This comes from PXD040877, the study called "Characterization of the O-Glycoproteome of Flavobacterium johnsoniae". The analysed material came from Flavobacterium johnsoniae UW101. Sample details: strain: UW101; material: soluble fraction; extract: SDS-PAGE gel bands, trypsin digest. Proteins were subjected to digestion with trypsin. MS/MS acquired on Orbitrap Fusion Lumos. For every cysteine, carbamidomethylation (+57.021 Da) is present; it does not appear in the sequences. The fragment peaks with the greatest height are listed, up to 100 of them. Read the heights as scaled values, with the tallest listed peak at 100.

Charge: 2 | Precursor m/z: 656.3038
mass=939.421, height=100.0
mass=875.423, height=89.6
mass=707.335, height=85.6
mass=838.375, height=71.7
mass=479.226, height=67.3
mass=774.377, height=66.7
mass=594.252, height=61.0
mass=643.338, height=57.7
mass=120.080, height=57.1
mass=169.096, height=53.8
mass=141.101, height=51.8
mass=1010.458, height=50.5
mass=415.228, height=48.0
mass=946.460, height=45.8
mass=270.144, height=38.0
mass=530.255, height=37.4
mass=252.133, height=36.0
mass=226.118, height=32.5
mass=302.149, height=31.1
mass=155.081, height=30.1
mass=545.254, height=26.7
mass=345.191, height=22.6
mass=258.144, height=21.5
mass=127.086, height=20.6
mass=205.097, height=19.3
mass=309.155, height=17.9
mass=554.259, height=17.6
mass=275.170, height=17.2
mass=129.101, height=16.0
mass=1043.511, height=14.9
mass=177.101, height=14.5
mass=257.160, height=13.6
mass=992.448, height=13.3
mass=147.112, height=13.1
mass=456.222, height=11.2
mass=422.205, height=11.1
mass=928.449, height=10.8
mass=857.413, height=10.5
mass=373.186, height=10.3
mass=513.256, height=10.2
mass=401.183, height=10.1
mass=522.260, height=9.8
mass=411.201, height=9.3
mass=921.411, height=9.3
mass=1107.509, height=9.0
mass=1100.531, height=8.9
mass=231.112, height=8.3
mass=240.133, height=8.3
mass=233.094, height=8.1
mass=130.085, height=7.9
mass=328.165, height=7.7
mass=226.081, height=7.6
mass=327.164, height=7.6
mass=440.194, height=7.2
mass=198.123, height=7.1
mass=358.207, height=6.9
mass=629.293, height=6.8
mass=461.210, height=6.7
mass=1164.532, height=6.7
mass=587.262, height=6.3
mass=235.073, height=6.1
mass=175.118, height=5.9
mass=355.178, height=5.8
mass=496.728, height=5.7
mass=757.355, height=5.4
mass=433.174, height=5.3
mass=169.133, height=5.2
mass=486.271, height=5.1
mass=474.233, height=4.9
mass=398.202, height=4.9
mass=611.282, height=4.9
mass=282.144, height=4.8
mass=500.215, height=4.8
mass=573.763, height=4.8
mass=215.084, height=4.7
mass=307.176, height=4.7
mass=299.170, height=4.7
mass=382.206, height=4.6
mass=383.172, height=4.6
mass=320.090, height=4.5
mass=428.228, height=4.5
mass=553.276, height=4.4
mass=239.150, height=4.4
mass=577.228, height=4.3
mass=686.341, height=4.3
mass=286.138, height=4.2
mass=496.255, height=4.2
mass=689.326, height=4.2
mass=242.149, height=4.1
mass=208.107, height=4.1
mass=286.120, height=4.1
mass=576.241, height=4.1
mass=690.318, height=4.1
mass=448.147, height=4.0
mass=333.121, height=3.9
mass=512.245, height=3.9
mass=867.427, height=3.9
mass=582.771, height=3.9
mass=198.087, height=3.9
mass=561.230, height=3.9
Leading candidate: FGPATMLDGM[Oxidation]QK
Conf.: very strong
Lower-ranked matches: none
PTMs: oxidation on M10; Chemical formula: C56H90N14O18S2; Calculated mass: 1310.5999 Da; Precursor mass error: -5.2 ppm; Share of listed intensity explained: 87%; Taxon: Flavobacterium johnsoniae; Residues whose order the peaks leave open: none
Identified fragments: 939.421 is y(8); 875.423 is y(8)-CH4SO; 707.335 is y(6); 838.375 is y(7); 479.226 is y(4); 774.377 is y(7)-CH4SO; 594.252 is y(5); 643.338 is y(6)-CH4SO; 120.080 is immonium F; 169.096 is internal PA; 141.101 is internal PA-CO; 1010.458 is y(9); 415.228 is y(4)-CH4SO; 946.460 is y(9)-CH4SO; 270.144 is internal PAT; 530.255 is y(5)-CH4SO; 252.133 is internal PAT-H2O; 226.118 is internal GPA; 302.149 is b(3); 155.081 is internal GP; 545.254 is y(10)-H2O++; 345.191 is a(4); 258.144 is y(2)-NH3; 127.086 is internal GP-CO; 205.097 is b(2); 554.259 is y(10)++; 275.170 is y(2); 129.101 is y(1)-H2O; 1043.511 is y(10)-CH4SO; 177.101 is a(2); 257.160 is y(2)-H2O; 992.448 is y(9)-H2O; 147.112 is y(1); 456.222 is b(5)-H2O; 422.205 is y(3); 373.186 is b(4); 401.183 is internal PATM; 522.260 is y(10)-CH4SO++; 921.411 is y(8)-H2O; 1107.509 is y(10); 1100.531 is y(11)-CH4SO; 233.094 is internal TM; 130.085 is y(1)-NH3; 327.164 is internal GPAT; 358.207 is y(3)-CH4SO; 629.293 is internal PATMLD; 461.210 is y(8)-H2O++; 1164.532 is y(11); 587.262 is b(6)-H2O; 355.178 is b(4)-H2O; 496.728 is y(9)-H2O++; 433.174 is internal LDGM[Oxidation]; 474.233 is b(5); 573.763 is y(11)-H2O++; 215.084 is internal TM-H2O; 320.090 is internal DGM[Oxidation]; 577.228 is y(5)-NH3; 286.138 is internal LDG; 689.326 is y(6)-H2O; 576.241 is y(5)-H2O; 448.147 is internal DGM[Oxidation]Q; 333.121 is internal GM[Oxidation]Q; 582.771 is y(11)++